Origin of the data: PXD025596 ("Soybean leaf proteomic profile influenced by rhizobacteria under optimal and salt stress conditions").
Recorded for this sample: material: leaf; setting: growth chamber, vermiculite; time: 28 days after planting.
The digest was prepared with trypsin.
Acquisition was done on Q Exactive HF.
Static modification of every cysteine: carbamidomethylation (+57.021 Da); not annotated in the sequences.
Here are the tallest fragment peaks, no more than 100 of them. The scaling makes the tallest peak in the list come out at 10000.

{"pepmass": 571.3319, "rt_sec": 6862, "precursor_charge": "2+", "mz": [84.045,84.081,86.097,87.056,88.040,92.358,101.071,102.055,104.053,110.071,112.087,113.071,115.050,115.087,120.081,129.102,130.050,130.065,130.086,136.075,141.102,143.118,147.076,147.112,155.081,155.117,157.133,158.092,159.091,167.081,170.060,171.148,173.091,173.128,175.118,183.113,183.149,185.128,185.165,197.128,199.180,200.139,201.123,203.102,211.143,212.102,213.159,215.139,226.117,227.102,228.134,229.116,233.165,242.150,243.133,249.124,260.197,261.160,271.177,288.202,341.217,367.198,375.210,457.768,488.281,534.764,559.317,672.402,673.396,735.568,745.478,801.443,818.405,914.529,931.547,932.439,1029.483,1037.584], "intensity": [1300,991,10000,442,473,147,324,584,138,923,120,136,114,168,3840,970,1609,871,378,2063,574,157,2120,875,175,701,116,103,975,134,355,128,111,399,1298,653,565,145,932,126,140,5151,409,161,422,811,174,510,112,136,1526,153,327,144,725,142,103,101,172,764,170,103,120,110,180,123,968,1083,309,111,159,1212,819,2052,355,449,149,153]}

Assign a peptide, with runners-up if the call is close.
NILELAAELR (99%)

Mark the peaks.
84.045 (immonium E-H2O), 86.097 (immonium L/I), 87.056 (a1), 102.055 (immonium E), 112.087 (immonium R-NH3), 157.133 (int LA-CO), 158.092 (y1-NH3), 175.118 (y1), 185.128 (int LA), 200.139 (a2), 215.139 (int LE-CO), 228.134 (b2), 243.133 (int LE), 271.177 (y2-NH3), 288.202 (y2), 341.217 (b3), 457.768 (y8 2+), 488.281 (y4), 559.317 (y5), 672.402 (y6), 801.443 (y7), 914.529 (y8)

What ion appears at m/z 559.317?
That peak, m/z 559.317, is y5: the last 5 residues (AAELR), charge 1+.

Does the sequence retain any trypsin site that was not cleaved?
It has none.

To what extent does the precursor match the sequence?
Error -0.9 ppm vs. calculated m/z 571.3324.